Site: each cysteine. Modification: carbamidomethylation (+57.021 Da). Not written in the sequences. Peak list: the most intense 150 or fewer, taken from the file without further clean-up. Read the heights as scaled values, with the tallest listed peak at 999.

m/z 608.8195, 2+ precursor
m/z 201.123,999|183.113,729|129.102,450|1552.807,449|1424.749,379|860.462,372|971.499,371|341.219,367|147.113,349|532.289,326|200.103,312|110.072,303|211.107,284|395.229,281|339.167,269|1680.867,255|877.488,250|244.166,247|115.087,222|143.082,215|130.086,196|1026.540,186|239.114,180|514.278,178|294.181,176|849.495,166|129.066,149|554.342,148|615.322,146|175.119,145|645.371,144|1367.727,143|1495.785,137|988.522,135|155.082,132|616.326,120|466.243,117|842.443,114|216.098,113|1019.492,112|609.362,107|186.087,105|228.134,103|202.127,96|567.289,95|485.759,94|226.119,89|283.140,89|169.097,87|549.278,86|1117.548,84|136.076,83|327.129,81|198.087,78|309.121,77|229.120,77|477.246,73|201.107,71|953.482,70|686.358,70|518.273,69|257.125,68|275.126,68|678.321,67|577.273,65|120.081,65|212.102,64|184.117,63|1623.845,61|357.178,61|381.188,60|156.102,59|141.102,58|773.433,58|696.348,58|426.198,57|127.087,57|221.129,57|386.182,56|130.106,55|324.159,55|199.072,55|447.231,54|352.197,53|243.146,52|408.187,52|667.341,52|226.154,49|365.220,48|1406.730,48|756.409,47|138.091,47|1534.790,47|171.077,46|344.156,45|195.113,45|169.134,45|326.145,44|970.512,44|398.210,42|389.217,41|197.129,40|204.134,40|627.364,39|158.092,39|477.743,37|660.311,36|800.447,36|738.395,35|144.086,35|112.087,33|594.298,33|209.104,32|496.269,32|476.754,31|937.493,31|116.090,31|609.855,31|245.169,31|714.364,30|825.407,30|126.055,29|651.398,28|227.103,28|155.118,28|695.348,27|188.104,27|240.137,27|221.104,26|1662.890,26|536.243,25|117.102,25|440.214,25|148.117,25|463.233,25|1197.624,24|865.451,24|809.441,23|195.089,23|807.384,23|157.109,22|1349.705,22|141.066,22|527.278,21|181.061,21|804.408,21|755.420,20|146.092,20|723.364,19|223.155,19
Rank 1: EVQSQIHTFK
Match confidence: 0.99
Theoretical neutral mass: 1215.6248 Da; Precursor error: -0.3 ppm; Backbone bonds with an ion: 8 of 9; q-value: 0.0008; Measured neutral mass: 1215.624 Da; Order not shown by the fragments: E1-V2
Annotated peaks:
m/z 147.11: y1
m/z 294.18: y2
m/z 395.23: y3
m/z 532.29: y4
m/z 645.37: y5
m/z 773.43: y6
m/z 860.46: y7
m/z 988.52: y8
m/z 229.12: b2
m/z 357.18: b3
m/z 129.10: y1-H2O
m/z 130.09: y1-NH3
m/z 514.28: y4-H2O
m/z 627.36: y5-H2O
m/z 755.42: y6-H2O
m/z 756.41: y6-NH3
m/z 842.44: y7-H2O
m/z 970.51: y8-H2O
m/z 971.50: y8-NH3
m/z 485.76: y8-H2O(2+)
m/z 211.11: b2-H2O
m/z 339.17: b3-H2O
m/z 426.20: b4-H2O
m/z 667.34: b6-H2O
m/z 804.41: b7-H2O
m/z 201.12: a2
m/z 326.15: internal-QSQ-H2O
m/z 344.16: internal-QSQ
m/z 352.20: internal-IHT
m/z 386.18: internal-HTF
m/z 466.24: internal-SQIH
m/z 110.07: Imm-H
m/z 120.08: Imm-F
m/z 130.11: y1-H2O M+1
m/z 148.12: y1 M+1
m/z 202.13: a2 M+1

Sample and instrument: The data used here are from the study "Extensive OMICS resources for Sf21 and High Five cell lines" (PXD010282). The study's record names Spodoptera frugiperda and Trichoplusia ni. Recorded for this sample: strain: Sf21; material: cells; extract: tryptic peptides, high pH reversed-phase prefractionated; method: MaxQuant Andromeda peak list, HCD FTMS. The proteins underwent trypsin digestion. These are deconvoluted peaks, so an ion of higher charge, the precursor included, can appear at its 1+ m/z.